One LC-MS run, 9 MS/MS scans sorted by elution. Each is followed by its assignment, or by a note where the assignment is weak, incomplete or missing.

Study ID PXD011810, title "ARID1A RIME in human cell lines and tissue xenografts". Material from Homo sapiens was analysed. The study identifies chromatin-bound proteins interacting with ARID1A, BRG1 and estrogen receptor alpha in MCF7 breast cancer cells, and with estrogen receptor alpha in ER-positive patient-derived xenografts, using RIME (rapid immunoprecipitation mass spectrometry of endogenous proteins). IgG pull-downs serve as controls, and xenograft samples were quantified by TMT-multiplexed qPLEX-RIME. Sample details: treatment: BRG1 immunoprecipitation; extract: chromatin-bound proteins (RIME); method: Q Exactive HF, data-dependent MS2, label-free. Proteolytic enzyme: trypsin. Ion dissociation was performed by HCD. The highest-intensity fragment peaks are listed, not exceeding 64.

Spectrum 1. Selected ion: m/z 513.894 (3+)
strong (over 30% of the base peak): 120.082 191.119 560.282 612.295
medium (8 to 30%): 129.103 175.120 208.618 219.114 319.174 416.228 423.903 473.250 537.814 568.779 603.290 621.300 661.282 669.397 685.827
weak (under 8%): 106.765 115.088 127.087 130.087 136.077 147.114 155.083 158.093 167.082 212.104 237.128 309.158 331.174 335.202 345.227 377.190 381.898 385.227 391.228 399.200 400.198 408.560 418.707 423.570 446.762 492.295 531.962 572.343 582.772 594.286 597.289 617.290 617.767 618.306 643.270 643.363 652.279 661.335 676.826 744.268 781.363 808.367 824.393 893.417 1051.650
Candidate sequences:
  AFSSRS[Phospho]YTSGPGSR, favoured, 75%
  AFSS[Phospho]RSYTSGPGSR, outside chance, 25%
Labelled peaks, assuming the first: Imm-F (120.082), int. GP-28 (127.087), Imm-Y (136.077), int. GP (155.083), y1-17 (158.093), y1 (175.120), a2 (191.119), y4^2 (208.618), int. GPG (212.104), b2 (219.114), y5^2 (237.128), y3 (319.174), int. SSR (331.174), y4-17 (399.200), y4 (416.228), y5 (473.250), y6 (560.282), y11-98^2 (568.779), y12-98^2 (612.295), y11^2 (617.767), b6-98 (618.306), y12-18^2 (652.279), y12^2 (661.282), y7 (661.335), y13-98^2 (685.827), b7-98 (781.363), y8 (824.393), y9-98 (893.417)

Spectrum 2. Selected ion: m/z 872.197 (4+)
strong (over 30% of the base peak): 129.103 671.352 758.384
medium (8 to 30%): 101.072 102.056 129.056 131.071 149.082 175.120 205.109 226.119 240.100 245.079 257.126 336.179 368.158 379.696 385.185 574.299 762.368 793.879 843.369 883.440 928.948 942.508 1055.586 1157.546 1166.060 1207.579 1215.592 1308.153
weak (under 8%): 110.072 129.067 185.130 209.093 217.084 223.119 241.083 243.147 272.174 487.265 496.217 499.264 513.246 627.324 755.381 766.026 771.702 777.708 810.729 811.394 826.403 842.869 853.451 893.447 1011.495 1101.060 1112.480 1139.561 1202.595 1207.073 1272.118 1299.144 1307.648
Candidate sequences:
  NKQQQQQQQQQQQQQQHSAVLALSPSQSPR with an M+1 precursor, secure, 99%
Labelled peaks: Imm-Q (101.072), Imm-H (110.072), y1 (175.120), int. LA (185.130), b2-17 (226.119), b2 (243.147), int. QQ (257.126), y2 (272.174), y6^2 (336.179), y7^2 (379.696), int. QQQ (385.185), y4 (487.265), b4 (499.264), int. QQQQ (513.246), y5 (574.299), b5 (627.324), y6 (671.352), b6 (755.381), y7 (758.384), b12^2 (762.368), b19^3 (777.708), b20^3 (810.729), b13^2 (826.403), y16^2 (853.451), b7 (883.440), y9 (942.508), b8 (1011.495), y10 (1055.586), y20-17^2 (1101.060), b9 (1139.561), b19-17^2 (1157.546), b19^2 (1166.060), b20-17^2 (1207.073), b20-17^2 13C (1207.579), b20^2 (1215.592), b22-17^2 (1299.144), b22^2 (1307.648), b22^2 13C (1308.153)

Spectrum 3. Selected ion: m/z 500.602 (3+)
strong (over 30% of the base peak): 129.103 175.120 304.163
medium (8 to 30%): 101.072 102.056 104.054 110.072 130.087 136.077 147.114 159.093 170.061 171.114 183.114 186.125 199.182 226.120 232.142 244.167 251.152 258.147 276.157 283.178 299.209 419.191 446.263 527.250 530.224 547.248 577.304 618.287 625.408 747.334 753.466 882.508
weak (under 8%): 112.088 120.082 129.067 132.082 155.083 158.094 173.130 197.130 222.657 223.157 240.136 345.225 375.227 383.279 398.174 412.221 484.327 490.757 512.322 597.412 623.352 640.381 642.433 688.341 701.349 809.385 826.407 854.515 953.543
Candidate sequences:
  LLRELQEAQN[Deamidated]ER, secure, 99%
Labelled peaks: Imm-Q (101.072), Imm-E (102.056), Imm-R-17 (112.088), y1-17 (158.094), y1 (175.120), a2 (199.182), y2 (304.163), b3 (383.279), y3 (419.191), a4 (484.327), b4 (512.322), y4-17 (530.224), y4 (547.248), a5 (597.412), y5 (618.287), b5 (625.408), y6 (747.334), b6 (753.466), a7 (854.515), b7 (882.508), b8 (953.543)

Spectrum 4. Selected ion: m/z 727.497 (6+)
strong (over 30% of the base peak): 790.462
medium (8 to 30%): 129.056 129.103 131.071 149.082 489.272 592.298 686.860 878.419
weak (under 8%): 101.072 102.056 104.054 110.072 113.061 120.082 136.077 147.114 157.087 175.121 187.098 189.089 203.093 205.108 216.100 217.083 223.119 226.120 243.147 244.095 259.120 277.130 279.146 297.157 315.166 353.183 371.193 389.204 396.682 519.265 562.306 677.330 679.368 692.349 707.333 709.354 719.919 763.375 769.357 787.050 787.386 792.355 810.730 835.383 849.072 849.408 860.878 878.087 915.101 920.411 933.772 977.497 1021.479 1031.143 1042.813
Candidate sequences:
  NKEFSADQMSENTDQSDAAELNHKEEHSLHVQDPSSSSK with an M+3 precursor, uncertain, 45%
  NKEFSADQMSEN[Deamidated]TDQSDAAELNHKEEHSLHVQDPSSSSK with an M+2 precursor, outside chance, 20%
  NKEFSADQMSENTDQSDAAELN[Deamidated]HKEEHSLHVQDPSSSSK with an M+2 precursor, outside chance, 20%
Labelled peaks, assuming the first: Imm-Q (101.072), Imm-E (102.056), Imm-M (104.054), Imm-H (110.072), Imm-F (120.082), y1-18 (129.103), y1 (147.114), b2-17 (226.120), b2 (243.147), b7^2 (396.682), b4 (519.265), y6 (592.298), b6 (677.330), y7 (707.333), y20^3 (763.375), y21^3 (787.050), y21^3 13C (787.386), b7 (792.355), y22^3 (810.730), y8 (835.383), y23^3 (849.072), y23^3 13C (849.408), y24^3 (878.087), y24^3 13C (878.419), b8 (920.411)

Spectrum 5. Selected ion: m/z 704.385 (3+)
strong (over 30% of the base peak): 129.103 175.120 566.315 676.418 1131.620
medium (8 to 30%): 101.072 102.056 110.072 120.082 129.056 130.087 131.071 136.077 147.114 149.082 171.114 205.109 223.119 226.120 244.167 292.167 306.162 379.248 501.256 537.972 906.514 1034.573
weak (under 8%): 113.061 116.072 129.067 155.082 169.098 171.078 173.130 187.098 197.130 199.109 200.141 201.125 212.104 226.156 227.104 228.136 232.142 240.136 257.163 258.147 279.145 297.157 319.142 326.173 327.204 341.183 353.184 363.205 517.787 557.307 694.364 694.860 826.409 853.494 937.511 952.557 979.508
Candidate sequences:
  YKAVSISTEPPTYLREQK with an M+1 precursor, probable, 90%
Labelled peaks: Imm-Q (101.072), Imm-E (102.056), y1-18 (129.103), y1-17 (130.087), Imm-Y (136.077), y1 (147.114), y2-18 (257.163), y2-17 (258.147), b2 (292.167), b3 (363.205), y8^2 (517.787), y9-18^2 (557.307), y9^2 (566.315), y7 (937.511), b9 (979.508), y8 (1034.573), y9 (1131.620)

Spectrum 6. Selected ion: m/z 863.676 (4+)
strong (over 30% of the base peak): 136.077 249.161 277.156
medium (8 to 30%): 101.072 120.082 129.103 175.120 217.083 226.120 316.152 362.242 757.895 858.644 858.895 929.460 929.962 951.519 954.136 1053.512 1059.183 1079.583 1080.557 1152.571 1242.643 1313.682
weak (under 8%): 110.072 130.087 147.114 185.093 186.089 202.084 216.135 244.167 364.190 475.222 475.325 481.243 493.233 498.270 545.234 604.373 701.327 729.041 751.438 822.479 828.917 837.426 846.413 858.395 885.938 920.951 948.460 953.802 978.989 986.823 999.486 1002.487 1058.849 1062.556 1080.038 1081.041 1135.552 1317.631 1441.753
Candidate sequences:
  YLSEVASGDNKQTTVSNSQQAYQEAFEISKK with an M+1 precursor, uncertain, 50%
  YLSEVASGDN[Deamidated]KQTTVSNSQQAYQEAFEISKK, outside chance, 30%
Labelled peaks, assuming the first: Imm-Q (101.072), Imm-F (120.082), y1-18 (129.103), y1-17 (130.087), Imm-Y (136.077), y1 (147.114), int. SN (202.084), int. SK (216.135), int. SE (217.083), a2 (249.161), b2 (277.156), int. SEV (316.152), y3 (362.242), b3 (364.190), b4-18 (475.222), y4 (475.325), b4 (493.233), y5 (604.373), y6 (751.438), y7 (822.479), y14^2 (828.917), y15^2 (885.938), y16-17^2 (920.951), y16^2 (929.460), y16^2 13C (929.962), y8 (951.519), y26^3 (953.802), y26^3 13C (954.136), y17^2 (978.989), y27^3 (986.823), y29^3 (1058.849), y29^3 13C (1059.183), y9-17 (1062.556), y9 (1079.583), y19^2 (1080.038), y20-17^2 (1135.552), y10 (1242.643), y11 (1313.682), y12 (1441.753)

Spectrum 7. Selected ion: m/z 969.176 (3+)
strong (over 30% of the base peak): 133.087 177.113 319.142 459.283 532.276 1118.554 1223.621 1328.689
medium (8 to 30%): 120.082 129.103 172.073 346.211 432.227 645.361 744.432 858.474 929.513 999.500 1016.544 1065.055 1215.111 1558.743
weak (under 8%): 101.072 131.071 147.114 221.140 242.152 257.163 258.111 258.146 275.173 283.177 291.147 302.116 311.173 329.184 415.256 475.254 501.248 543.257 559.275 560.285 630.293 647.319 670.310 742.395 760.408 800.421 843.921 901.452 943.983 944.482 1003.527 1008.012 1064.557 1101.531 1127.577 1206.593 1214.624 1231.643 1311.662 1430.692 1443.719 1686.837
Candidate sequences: none found

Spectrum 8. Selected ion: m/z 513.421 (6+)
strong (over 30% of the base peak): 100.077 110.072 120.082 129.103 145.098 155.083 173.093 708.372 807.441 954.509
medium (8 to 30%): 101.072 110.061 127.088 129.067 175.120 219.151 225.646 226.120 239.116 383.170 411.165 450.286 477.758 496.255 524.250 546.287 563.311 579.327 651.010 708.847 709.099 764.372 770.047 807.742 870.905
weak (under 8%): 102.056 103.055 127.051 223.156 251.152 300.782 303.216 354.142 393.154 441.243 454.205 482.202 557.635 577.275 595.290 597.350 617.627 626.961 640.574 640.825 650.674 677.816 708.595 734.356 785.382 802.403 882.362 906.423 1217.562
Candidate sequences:
  ATAGDTHLGGEDFDNRLVNHFVEEFKR with an M+1 precursor, favoured, 65%
  ATAGDTHLGGEDFDNRLVN[Deamidated]HFVEEFKR, outside chance, 10%
  ATAGDTHLGGEDFDN[Deamidated]RLVNHFVEEFKR, outside chance, 10%
Labelled peaks, assuming the first: int. AG-28 (101.072), Imm-E (102.056), Imm-H (110.072), Imm-F (120.082), int. AG (129.067), a2 (145.098), b2-18 (155.083), b2 (173.093), y1 (175.120), int. HL-28 (223.156), y3^2 (225.646), b3-18 (226.120), int. TH (239.116), int. HL (251.152), y2 (303.216), int. DTH (354.142), int. GDTH (411.165), y3 (450.286), y7^2 (477.758), y8^2 (546.287), y13^3 (563.311), y4 (579.327), y15^3 (650.674), y15^3 13C (651.010), y5 (708.372), y19^3 (770.047), y6 (807.441), y20^3 (807.742), y7 (954.509)

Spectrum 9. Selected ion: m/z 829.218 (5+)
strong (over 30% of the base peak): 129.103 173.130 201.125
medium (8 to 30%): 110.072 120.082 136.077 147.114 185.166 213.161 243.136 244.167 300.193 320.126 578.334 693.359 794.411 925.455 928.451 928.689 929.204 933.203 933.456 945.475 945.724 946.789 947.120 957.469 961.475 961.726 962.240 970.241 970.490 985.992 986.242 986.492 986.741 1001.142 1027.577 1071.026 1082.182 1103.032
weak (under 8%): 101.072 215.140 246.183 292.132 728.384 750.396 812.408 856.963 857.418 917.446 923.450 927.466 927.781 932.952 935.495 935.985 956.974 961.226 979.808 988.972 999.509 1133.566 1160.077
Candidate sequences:
  SLVIELDKELYGPDNHLVEWHRM[Oxidation]PTTQETDGFQVK with an M+1 precursor, favoured, 80%
  SLVIELDKELYGPDN[Deamidated]HLVEWHRM[Oxidation]PTTQETDGFQVK, outside chance, 10%
Labelled peaks, assuming the first: Imm-Q (101.072), Imm-H (110.072), Imm-F (120.082), y1-18 (129.103), Imm-Y (136.077), y1 (147.114), a2 (173.130), int. LV-28 (185.166), b2 (201.125), int. LV (213.161), int. IE-28 (215.140), int. IE (243.136), y2 (246.183), b3 (300.193), int. DGF (320.126), y5 (578.334), y6 (693.359), y7 (794.411), y8 (923.450), y23^3 (927.781), y24^3 (946.789), y24^3 13C (947.120), y16-64^2 (956.974), y16-64^2 13C (957.469), y16^2 (988.972), y25^3 (1001.142), b9 (1027.577), y18-64^2 (1071.026), y18^2 (1103.032)